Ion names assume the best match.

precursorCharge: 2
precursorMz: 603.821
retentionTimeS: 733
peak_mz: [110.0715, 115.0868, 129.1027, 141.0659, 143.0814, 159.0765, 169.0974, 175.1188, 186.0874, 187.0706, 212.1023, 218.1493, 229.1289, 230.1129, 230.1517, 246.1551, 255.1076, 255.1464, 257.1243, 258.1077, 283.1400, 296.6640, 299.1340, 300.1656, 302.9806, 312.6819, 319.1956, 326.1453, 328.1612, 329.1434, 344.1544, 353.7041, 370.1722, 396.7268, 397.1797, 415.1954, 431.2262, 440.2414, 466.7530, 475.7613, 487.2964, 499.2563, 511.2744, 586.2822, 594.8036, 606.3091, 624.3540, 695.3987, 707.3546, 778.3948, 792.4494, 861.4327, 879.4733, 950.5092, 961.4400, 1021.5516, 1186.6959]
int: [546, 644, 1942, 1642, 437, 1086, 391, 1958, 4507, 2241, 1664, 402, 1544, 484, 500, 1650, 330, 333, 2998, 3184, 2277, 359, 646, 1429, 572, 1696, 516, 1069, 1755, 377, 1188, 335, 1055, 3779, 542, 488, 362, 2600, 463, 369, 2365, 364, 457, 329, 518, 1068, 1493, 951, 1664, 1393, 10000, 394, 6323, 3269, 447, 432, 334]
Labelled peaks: 175.1188 [y1] | 487.2964 [y5] | 624.3540 [y6] | 695.3987 [y7] | 792.4494 [y8] | 396.7268 [y8++] | 879.4733 [y9] | 440.2414 [y9++] | 950.5092 [y10] | 475.7613 [y10++] | 1021.5516 [y11] | 511.2744 [y11++] | 186.0874 [b3] | 257.1243 [b4] | 328.1612 [b5] | 415.1954 [b6] | 466.7530 [y10-H2O++] | 397.1797 [b6-H2O] | 229.1289 [a4] | 300.1656 [a5] | 594.8036 [p-H2O++] | 115.0868 [int AA-CO] | 141.0659 [int AS-H2O] | 143.0814 [int AA] | 159.0765 [int AS] | 169.0974 [int PA] | 212.1023 [int AAS-H2O] | 230.1129 [int AAS] | 110.0715 [H immonium]
Candidate sequences:
1) GGAAASPAHGAAIR - 0.98
Modifications: none
Formula: C50H83N19O16
Calculated mass: 1205.6265 Da
Bond coverage: 8 of 13
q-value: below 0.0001
Protein: High-affinity branched-chain amino acid transport protein (ABC superfamily, atp_bind) (braG, Q0RSQ8)
Further peaks fit a co-eluting peptide: ADAATATGTETKA, 2+, precursor 604.29. Ions: 187.0706 [b2] | 218.1493 [y2] | 258.1077 [b3] | 319.1956 [y3] | 329.1434 [b4] | 606.3091 [y6] | 707.3546 [y7] | 778.3948 [y8]

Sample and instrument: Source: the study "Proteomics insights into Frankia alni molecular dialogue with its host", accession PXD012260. organism=Frankia alni ACN14a. Recorded for this sample: strain: ACN14a. Digest: trypsin. The peptides were measured on Q Exactive.